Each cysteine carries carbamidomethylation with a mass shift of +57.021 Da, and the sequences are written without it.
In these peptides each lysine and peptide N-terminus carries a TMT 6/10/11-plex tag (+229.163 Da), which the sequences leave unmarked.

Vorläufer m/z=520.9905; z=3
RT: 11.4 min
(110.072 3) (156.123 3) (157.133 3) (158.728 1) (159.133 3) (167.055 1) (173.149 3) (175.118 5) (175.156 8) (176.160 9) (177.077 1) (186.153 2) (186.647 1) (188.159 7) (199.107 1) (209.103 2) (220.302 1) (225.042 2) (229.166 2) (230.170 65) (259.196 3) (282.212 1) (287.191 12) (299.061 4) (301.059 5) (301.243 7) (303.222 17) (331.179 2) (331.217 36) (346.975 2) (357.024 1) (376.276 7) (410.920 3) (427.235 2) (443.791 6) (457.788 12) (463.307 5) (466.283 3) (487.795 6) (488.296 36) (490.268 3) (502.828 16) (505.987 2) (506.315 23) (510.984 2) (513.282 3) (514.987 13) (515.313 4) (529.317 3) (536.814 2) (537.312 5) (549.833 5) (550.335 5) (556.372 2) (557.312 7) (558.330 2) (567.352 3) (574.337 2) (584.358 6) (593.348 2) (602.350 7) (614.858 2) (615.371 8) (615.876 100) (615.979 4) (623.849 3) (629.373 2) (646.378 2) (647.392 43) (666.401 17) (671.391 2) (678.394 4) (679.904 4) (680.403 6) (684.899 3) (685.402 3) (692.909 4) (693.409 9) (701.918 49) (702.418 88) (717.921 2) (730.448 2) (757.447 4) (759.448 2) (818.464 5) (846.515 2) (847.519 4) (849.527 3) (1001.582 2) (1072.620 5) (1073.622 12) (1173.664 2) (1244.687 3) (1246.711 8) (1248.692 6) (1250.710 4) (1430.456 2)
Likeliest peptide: TPEKPSSK
Estimated probability: 0.99
Modifications: only the fixed ones
Theoretical neutral mass: 1559.9491 Da
Precursor error: +0.3 ppm
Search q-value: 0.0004
Neutral mass: 1559.950 Da
Identified fragments: y1 (376.276) | y2 (463.307) | y3 (550.335) | y4 (647.392) | y5²⁺ (502.828) | y6²⁺ (567.352) | y7²⁺ (615.876) | y7³⁺ (410.920) | b1 (331.217) | b3 (557.312) | b4²⁺ (457.788) | b5²⁺ (506.315) | b6²⁺ (549.833) | b7²⁺ (593.348) | a1 (303.222) | a3 (529.317) | prec-H2O³⁺ (514.987) | prec-NH3³⁺ (515.313) | int(PEK) (584.358) | int(EKPS) (671.391) | cleaved tag (230.170)

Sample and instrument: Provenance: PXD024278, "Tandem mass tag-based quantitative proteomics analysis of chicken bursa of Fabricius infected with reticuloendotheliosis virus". Sample from Gallus gallus. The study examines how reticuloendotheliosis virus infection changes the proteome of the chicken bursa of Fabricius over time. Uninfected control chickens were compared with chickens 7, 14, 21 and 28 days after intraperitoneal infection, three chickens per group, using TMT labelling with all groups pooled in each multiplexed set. Recorded for this sample: strain: specific-pathogen-free chicken; material: bursa of Fabricius; fraction: 5. The peptides come from proteins digested with trypsin. Instrument = Q Exactive Plus; fragmentation = HCD.